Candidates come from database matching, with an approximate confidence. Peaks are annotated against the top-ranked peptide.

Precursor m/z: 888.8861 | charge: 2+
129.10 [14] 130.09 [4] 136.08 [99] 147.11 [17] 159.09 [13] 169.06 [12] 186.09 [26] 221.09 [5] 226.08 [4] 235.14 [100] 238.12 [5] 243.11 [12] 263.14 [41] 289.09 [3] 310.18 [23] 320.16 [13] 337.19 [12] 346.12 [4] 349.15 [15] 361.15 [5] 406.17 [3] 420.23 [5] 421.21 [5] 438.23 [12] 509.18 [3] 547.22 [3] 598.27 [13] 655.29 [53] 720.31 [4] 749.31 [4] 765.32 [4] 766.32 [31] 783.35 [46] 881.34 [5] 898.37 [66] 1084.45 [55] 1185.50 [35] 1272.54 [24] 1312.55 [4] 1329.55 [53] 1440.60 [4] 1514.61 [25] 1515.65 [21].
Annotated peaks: y(1) +K at 147.11, y(2) +Y at 310.18, y(3) +Q at 438.23, y(4) +C[Carbamidomethyl] at 598.27, y(5) +G at 655.29, y(6) +Q at 783.35, y(7) +D at 898.37, y(8) +W at 1084.45, y(9) +T at 1185.50, y(10) +S at 1272.54, y(11) +G at 1329.55, y(13) +GQ at 1514.61, b(2) +VY at 263.14, b(3) +G at 320.16, y(1)-H2O at 129.10, y(1)-NH3 at 130.09, y(3)-NH3 at 421.21, y(6)-NH3 at 766.32, y(7)-NH3 at 881.34, y(12)-NH3 at 1440.60, y(12)-H2O^2 at 720.31, y(13)-NH3^2 at 749.31, a(2) at 235.14, int. GQ at 186.09, int. YG at 221.09, int. GQG at 243.11, int. QGC[Carbamidomethyl] at 346.12, int. YGQ at 349.15, int. YGQG at 406.17, int. GC[Carbamidomethyl]QY at 509.18, imm(Y) at 136.08, imm(W) at 159.09
Suggested sequence: VYGQGSTWDQGC[Carbamidomethyl]QYK
Confidence: 0.99
Alternative assignments: none in contention
PTMs: carbamidomethylation on C12
Monoisotopic mass: 1775.7573 Da
Explained intensity: 91%
Cleavages seen: 13 of 14
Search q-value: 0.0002
Protein match: Uncharacterized protein (DPMN_176532, A0A9D4E9N2)
Order not shown by the fragments: V1-Y2

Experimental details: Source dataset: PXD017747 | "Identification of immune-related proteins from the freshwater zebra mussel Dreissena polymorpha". Biological source: Dreissena polymorpha. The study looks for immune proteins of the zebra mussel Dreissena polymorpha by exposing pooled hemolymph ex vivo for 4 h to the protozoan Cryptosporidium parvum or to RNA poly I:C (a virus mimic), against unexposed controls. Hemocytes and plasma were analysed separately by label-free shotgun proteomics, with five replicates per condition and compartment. Digestion: trypsin. Acquisition instrument: Q Exactive HF.